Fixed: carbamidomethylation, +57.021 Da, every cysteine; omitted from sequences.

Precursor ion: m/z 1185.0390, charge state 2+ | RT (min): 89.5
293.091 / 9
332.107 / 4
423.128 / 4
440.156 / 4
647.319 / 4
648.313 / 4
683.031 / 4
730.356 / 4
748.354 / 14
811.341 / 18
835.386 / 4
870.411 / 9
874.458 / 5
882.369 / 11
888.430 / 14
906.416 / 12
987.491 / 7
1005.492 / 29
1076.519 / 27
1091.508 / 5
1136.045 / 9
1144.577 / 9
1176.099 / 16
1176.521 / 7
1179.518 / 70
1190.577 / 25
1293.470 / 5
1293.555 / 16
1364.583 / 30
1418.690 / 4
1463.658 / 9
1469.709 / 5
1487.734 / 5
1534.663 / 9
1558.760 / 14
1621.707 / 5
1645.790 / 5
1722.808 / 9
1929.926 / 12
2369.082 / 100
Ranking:
1. DLSSMLTSAVANPEAASGNIFNC - 0.99
Elemental formula: C98H157N27O37S2
Calculated mass: 2368.0675 Da
Error: -1.7 ppm
Species: Arabidopsis thaliana
Precursor neutral mass: 2368.063 Da
Cleavage: one end was not made by the enzyme
Residues the ladder does not order: D1-L6, P13-A15, G18-I20, N22-C23
Explained peaks:
2369.08	p
1179.52	y11
1364.58	y13
1005.49	b10
1076.52	b11
1190.58	b12
811.34	y7
1293.56	y12
748.35	b7
888.43	b9-18
1558.76	b16
906.42	b9
1929.93	b20
882.37	y8
293.09	y2
1463.66	y14
1534.66	y15
1722.81	y17
1176.52	p-17^2
987.49	b10-18
1621.71	y16
1469.71	b15-18
1487.73	b15
1645.79	b17
835.39	b8
730.36	b7-18
423.13	y3-17
440.16	y3
647.32	b6

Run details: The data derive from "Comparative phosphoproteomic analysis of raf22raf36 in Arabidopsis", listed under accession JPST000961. The sample material stems from Arabidopsis thaliana. The peptides result from digestion with trypsin. Instrument: TripleTOF 5600.